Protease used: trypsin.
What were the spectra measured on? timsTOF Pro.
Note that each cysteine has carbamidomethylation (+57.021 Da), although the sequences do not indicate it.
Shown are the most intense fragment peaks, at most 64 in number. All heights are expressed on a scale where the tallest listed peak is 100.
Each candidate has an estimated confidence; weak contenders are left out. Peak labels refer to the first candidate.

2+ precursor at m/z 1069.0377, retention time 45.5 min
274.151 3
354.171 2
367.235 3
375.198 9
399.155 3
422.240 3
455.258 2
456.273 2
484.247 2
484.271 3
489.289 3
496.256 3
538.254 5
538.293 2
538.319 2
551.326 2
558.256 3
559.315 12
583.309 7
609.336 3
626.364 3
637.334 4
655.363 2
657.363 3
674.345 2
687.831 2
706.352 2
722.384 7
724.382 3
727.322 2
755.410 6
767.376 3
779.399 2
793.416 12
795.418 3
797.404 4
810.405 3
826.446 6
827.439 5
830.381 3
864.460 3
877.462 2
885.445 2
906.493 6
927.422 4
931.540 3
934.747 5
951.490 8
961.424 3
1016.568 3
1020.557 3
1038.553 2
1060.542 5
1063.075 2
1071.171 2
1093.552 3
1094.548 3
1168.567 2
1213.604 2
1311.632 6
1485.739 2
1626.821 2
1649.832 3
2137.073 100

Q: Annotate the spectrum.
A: {"375.198": "y3", "559.315": "y5", "722.384": "y6", "793.416": "y7", "864.460": "y8", "951.490": "y9", "1093.552": "y11", "1311.632": "y13", "455.258": "b5", "583.309": "b7", "755.410": "b9", "826.446": "b10", "637.334": "b8-17", "1168.567": "b14-18", "1060.542": "precursor-17(2+)", "2137.073": "precursor", "1094.548": "y11 iso1"}

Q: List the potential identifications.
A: VGGQLGAATASMAASAAYALEAR (near certain)